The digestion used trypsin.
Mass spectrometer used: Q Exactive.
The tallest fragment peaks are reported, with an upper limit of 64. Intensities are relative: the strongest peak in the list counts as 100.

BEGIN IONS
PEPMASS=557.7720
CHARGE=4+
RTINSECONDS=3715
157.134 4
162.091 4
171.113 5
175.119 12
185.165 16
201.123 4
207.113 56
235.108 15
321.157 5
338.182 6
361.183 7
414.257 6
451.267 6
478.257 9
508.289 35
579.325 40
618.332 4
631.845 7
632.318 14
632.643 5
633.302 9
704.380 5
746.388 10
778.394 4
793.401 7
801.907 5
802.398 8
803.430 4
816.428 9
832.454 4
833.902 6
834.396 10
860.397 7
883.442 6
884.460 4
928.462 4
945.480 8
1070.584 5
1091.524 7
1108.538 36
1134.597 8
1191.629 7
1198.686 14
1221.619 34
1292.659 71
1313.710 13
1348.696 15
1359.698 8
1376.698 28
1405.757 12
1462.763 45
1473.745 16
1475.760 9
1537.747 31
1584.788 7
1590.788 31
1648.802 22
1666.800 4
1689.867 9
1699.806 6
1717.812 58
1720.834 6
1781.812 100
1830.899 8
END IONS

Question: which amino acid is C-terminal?
Arginine [R].

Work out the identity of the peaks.
175.119 y1 | 207.113 a2 | 235.108 b2 | 414.257 y3-CH4SO | 478.257 y3 | 631.845 y10++ | 793.401 y6 | 833.902 y13++ | 1134.597 y9 | 1198.686 y10-CH4SO | 1359.698 y11-H2O | 1473.745 y12-CH4SO | 1537.747 y12 | 1666.800 y13 | 1717.812 y14-CH4SO | 1781.812 y14 | 1830.899 y15-CH4SO

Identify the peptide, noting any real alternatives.
SFVIDEC[Carbamidomethyl]DKVLESIDM[Oxidation]RR - very high, 99%

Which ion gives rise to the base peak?
m/z 1781.812, ion y14, the last 14 residues (DECDKVLESIDMRR), charge 1+.

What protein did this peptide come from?
ATP-dependent RNA helicase SUB2 (SUB2, A0A1D8PKZ3), residues 198 to 215.

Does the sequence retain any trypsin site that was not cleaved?
The count is 2, after K9 and R17.

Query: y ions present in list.
y1, y3, y6, y9, y10, y12, y13 and y14.